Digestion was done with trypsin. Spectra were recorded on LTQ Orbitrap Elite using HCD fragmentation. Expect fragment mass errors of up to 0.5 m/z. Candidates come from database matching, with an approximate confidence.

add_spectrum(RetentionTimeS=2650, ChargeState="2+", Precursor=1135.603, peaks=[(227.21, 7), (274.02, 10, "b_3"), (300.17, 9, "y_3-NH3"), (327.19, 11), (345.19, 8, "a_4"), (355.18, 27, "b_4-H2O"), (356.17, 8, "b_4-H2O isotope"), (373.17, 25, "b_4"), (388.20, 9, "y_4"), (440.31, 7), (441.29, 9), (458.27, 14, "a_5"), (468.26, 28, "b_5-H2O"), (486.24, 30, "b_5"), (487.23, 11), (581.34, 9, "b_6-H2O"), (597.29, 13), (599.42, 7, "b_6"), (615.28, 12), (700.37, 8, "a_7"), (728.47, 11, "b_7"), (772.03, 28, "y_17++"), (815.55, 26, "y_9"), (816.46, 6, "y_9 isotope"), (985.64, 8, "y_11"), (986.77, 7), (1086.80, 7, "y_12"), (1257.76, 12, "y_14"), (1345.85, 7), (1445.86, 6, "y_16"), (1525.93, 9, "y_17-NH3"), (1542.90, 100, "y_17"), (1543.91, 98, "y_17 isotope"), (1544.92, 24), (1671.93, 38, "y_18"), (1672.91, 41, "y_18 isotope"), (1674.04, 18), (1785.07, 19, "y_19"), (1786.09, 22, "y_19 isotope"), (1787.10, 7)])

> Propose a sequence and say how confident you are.
1. EGSVIIEPTSGNTGIGLASVAAAR: very strong

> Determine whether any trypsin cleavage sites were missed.
No missed cleavages.